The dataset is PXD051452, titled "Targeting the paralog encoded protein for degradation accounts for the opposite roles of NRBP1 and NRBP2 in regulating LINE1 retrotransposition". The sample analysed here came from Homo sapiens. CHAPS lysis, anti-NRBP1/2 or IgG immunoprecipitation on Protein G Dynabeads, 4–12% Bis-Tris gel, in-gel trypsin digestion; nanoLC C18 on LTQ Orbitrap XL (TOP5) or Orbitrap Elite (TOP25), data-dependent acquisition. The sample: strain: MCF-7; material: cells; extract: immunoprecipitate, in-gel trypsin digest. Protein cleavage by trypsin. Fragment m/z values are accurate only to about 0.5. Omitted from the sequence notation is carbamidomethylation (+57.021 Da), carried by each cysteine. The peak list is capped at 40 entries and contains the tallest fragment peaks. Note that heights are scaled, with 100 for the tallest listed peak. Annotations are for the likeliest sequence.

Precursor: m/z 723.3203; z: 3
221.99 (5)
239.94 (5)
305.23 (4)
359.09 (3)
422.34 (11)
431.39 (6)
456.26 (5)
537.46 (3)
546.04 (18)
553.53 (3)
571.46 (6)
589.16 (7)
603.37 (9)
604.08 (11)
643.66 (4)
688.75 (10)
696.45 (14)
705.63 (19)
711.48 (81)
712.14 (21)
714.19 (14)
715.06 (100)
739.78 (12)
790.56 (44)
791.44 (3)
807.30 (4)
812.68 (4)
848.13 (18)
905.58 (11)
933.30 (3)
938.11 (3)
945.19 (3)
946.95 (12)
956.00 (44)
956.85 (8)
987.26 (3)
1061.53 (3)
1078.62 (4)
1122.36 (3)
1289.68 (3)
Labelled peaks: 305.23 = y3, 431.39 = y8++, 546.04 = y10++, 603.37 = y11++, 696.45 = y13++, 739.78 = y14++, 790.56 = y15++, 848.13 = y16++, 905.58 = y17++, 956.00 = y18++, 359.09 = b3, 589.16 = b5, 946.95 = y18-H2O++, 239.94 = b2-H2O, 456.26 = b4-H2O, 945.19 = b9-H2O, 604.08 = y6 or y17+++
Possible identities:
1) EKTDDTSGEDNDEKEAVASK - near certain
Formula: C85H138N24O42 | Calculated monoisotopic mass: 2166.9400 Da | Error: -0.4 ppm | Protein match: Nuclear receptor corepressor 2 (NCOR2, Q9Y618) | Precursor neutral mass: 2166.939 Da | Stretches of unproven order: E1-K2, G8-E9, N11-D12, E13-V17, A18-K20